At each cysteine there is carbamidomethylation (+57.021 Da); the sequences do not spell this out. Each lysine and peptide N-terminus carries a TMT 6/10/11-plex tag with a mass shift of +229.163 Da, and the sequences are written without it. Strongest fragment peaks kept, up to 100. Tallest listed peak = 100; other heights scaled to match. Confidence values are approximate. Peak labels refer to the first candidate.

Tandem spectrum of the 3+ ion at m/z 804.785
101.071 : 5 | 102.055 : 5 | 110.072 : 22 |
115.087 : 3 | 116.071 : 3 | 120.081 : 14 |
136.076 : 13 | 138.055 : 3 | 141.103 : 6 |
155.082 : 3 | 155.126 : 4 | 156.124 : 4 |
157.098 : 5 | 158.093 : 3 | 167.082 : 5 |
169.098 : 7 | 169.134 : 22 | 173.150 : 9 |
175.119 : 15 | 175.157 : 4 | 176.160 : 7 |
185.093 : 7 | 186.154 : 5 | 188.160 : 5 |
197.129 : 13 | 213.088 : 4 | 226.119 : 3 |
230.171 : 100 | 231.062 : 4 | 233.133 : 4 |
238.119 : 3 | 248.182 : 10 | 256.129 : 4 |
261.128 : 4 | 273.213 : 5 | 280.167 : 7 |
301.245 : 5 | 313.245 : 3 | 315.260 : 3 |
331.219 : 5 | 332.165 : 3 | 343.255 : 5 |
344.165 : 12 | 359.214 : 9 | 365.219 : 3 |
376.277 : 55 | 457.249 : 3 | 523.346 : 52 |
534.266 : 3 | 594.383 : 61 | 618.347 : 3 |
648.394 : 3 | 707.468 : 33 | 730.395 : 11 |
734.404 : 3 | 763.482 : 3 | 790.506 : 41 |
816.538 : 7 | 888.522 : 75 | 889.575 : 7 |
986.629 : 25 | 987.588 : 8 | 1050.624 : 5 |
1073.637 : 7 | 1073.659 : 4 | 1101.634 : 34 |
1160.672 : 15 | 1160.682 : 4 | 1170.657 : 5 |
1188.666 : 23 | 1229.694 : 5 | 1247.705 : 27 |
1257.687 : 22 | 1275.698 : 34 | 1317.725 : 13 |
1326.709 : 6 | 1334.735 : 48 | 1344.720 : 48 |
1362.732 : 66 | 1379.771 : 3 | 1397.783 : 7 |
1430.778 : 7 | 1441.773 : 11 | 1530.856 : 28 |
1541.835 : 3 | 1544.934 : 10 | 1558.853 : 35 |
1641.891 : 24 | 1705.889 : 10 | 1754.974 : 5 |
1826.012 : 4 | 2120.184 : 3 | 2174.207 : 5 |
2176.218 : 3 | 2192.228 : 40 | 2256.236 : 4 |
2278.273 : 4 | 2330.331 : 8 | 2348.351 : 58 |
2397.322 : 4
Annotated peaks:
102.055 → immonium E
120.081 → immonium F
157.098 → internal SP-CO
167.082 → internal SP-H2O
169.134 → internal PV-CO
185.093 → internal SP
197.129 → internal PV
230.171 → whole tag
233.133 → internal M(+15.99)L-CO
261.128 → internal M(+15.99)L
331.219 → a1
332.165 → internal M(+15.99)LA
344.165 → internal PVM(+15.99)
359.214 → b1
376.277 → y1
457.249 → internal PVM(+15.99)L
523.346 → y2
594.383 → y3
707.468 → y4
730.395 → b10++
790.506 → y5-CH4SO
888.522 → b4
889.575 → y6-CH4SO
986.629 → y7-CH4SO
987.588 → b5
1050.624 → y7
1073.637 → a6
1073.659 → y8-CH4SO
1101.634 → b6
1160.672 → a7
1170.657 → b7-H2O
1188.666 → b7
1247.705 → a8
1257.687 → b8-H2O
1275.698 → b8
1334.735 → a9
1344.720 → b9-H2O
1362.732 → b9
1441.773 → b10-H2O
1530.856 → a11
1541.835 → b11-NH3
1558.853 → b11
1641.891 → b12-CH4SO
1705.889 → b12
1754.974 → b13-CH4SO
1826.012 → b14-CH4SO
Proposed peptide: EGKDVNSSSPVM(+15.99)LAFK
Est. probability: 99%
Lower-ranked matches: none
Modified residues: oxidation on M12
Molecular formula: C98[13C]12H181N22[15N]3O32S
Backbone bonds with an ion: 13 of 15
Protein's organism: Homo sapiens
Precursor neutral mass: 2411.333 Da

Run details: Material from Homo sapiens was analysed. Conditions of this sample: strain: iPSC line with NKX2-1 GFP and SFTPC tdTomato reporters; material: iPSC-derived alveolar epithelial type 2 cells; genotype: doxycycline-inducible KRAS G12D in AAVS1; extract: whole proteome; tmt mix: doxycycline vs vehicle. The peptides come from proteins digested with trypsin. Data acquired on Q Exactive HF-X. Charge deconvolution was applied to those fragments whose charge was readable.